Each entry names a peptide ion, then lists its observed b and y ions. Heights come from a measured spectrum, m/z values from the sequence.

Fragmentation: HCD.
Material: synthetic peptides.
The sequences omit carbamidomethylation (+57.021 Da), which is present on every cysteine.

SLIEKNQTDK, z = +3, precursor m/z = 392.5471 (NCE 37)
147.113|100 <y(1)>
201.123|89 <b(2)>
605.289|57 <y(5)>
733.384|34 <y(6)>
363.187|31 <y(3)>
262.140|27 <y(2)>
862.427|24 <y(7)>
488.259|13 <y(8)^2+>
491.246|13 <y(4)>
367.196|6 <y(6)^2+>
431.717|6 <y(7)^2+>

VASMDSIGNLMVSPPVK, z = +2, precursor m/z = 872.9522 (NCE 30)
440.287|100 <y(4)>
1041.576|64 <y(10)>
527.319|44 <y(5)>
258.145|21 <b(3)>
757.428|19 <y(7)>
171.113|14 <b(2)>
626.387|13 <y(6)>
1356.719|13 <y(13)>
870.512|12 <y(8)>
1154.660|12 <y(11)>
1241.692|12 <y(12)>
343.234|11 <y(3)>
984.555|10 <y(9)>
147.113|6 <y(1)>
504.212|5 <b(5)>
988.477|5 <b(10)>
591.244|2 <b(6)>
744.383|2 <y(14)^2+>
1487.760|2 <y(14)>
1574.792|2 <y(15)>

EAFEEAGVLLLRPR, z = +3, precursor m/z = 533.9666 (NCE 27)
562.351|100 <y(10)^2+>
497.830|74 <y(9)^2+>
626.872|70 <y(11)^2+>
700.406|45 <y(12)^2+>
462.311|41 <y(8)^2+>
201.087|11 <b(2)>
384.266|6 <y(6)^2+>
735.925|5 <y(13)^2+>
433.800|3 <y(7)^2+>
327.724|2 <y(5)^2+>
348.155|2 <b(3)>
477.198|2 <b(4)>
272.172|1 <y(2)>